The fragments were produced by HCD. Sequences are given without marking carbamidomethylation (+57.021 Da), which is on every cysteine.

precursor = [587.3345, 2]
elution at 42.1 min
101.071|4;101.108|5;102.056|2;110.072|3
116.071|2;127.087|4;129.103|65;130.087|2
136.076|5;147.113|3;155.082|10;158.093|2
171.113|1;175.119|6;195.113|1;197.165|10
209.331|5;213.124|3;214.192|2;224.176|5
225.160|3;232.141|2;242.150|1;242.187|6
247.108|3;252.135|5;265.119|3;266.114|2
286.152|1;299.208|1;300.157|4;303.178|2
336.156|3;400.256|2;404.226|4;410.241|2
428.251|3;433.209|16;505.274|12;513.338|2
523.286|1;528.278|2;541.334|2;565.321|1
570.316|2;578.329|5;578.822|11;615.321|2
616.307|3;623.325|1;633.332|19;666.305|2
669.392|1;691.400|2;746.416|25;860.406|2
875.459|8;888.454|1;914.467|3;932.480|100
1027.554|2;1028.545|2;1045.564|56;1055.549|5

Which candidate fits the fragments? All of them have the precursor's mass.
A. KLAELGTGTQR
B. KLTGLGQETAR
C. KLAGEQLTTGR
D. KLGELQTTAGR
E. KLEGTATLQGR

D.

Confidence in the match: 0.99
Peaks accounted for:
175.119	y1
232.141	y2
303.178	y3
404.226	y4
505.274	y5
633.332	y6
746.416	y7
875.459	y8
932.480	y9
1045.564	y10
523.286	y10²⁺
242.187	b2
299.208	b3
428.251	b4
541.334	b5
669.392	b6
158.093	y1-NH3
286.152	y3-NH3
615.321	y6-H2O
616.307	y6-NH3
914.467	y9-H2O
1027.554	y10-H2O
1028.545	y10-NH3
224.176	b2-H2O
225.160	b2-NH3
410.241	b4-H2O
101.108	a1
214.192	a2
400.256	a4
513.338	a5
578.329	parent-H2O²⁺
578.822	parent-NH3²⁺
171.113	internal LG
242.150	internal LQ
300.157	internal LGE
101.071	imm Q
102.056	imm E